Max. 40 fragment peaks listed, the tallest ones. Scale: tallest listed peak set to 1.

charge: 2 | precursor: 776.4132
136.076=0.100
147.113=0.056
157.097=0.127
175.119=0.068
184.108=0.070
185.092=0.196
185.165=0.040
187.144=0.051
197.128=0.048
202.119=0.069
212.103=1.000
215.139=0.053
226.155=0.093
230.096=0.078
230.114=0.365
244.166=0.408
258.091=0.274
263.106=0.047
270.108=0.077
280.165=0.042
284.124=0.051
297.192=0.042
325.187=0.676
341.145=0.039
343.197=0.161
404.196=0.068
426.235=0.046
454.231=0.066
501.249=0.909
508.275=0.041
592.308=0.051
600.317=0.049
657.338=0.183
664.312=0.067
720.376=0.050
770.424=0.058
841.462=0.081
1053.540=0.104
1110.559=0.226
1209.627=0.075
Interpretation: (cam)-ATLVGPDALGVPC(cam)PK
ID confidence: moderate, 75%
Other contenders: another sequence or form - very low, 25%
Measured neutral mass: 1550.812 Da
Annotation:
147.113,y1
157.097,internal VG
187.144,internal TL-CO
197.128,internal VP
202.119,a2
212.103,b2-H2O
215.139,internal TL
226.155,y2-H2O
230.096,internal PC(cam)-CO
230.114,b2
244.166,y2
258.091,internal PC(cam)
270.108,internal GPD
284.124,internal PDA
325.187,b3-H2O
341.145,internal GPDA
343.197,b3
404.196,y3
454.231,internal PDALG
501.249,y4
600.317,y5
657.338,y6
770.424,y7
841.462,y8
1053.540,y10
1110.559,y11
1209.627,y12

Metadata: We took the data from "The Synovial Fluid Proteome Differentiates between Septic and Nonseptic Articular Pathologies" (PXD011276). This sample is of Equus caballus origin. Sample details: material: synovial fluid; health: osteochondrosis; extract: ProteoMiner low-abundance protein enrichment, on-bead tryptic digest. For digestion, trypsin was used. Instrument = Q Exactive.